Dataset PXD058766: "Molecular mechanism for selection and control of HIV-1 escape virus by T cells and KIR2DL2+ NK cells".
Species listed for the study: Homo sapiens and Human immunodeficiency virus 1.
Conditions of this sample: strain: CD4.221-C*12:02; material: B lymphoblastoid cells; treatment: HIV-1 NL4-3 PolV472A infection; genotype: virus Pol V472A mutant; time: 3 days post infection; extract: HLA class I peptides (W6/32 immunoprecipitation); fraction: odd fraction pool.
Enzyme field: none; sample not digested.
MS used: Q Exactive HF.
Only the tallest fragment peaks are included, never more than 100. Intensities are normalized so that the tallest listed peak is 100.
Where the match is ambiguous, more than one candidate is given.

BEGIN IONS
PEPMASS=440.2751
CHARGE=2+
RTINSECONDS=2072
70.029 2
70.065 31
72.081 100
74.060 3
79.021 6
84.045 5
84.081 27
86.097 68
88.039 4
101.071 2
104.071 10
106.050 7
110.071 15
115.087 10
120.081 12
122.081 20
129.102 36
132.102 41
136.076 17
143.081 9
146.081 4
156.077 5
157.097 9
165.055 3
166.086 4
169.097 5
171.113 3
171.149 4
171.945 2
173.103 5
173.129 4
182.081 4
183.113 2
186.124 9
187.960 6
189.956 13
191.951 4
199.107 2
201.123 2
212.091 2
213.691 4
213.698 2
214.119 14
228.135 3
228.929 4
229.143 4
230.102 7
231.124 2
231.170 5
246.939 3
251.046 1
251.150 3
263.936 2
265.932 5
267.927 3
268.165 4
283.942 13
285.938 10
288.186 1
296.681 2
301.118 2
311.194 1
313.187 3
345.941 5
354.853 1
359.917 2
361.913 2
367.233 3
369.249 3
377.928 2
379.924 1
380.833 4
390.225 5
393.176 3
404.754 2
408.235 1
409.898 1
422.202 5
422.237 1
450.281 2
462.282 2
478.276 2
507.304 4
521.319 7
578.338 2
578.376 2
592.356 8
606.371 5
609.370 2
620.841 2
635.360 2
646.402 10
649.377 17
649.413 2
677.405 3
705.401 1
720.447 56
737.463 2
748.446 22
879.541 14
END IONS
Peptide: AAKHLAGVL - 99%
Error: +2.1 ppm
Cleavages seen: 8 of 8
From protein: Tetratricopeptide repeat protein 7A (TTC7A, Q9ULT0)
Residues: 283-291
Observed mass: 878.536 Da
Residues whose order the peaks leave open: none
Fragment matches: {"immonium V": 72.081, "immonium L/I": 86.097, "a8": 720.447, "y1": 132.102, "internal GV-CO": 129.102, "immonium K-NH3": 84.081, "b8": 748.446, "b7": 649.377, "immonium H": 110.071, "precursor": 879.541, "a2": 115.087, "b2": 143.081, "internal GV": 157.097, "b6": 592.356, "b5": 521.319, "y2": 231.170, "b4-H2O": 390.225, "internal AGV": 228.135, "internal HL": 251.150, "internal AKHL": 450.281, "y6": 609.370, "y7": 737.463, "b6++": 296.681, "y8++": 404.754, "b4": 408.235}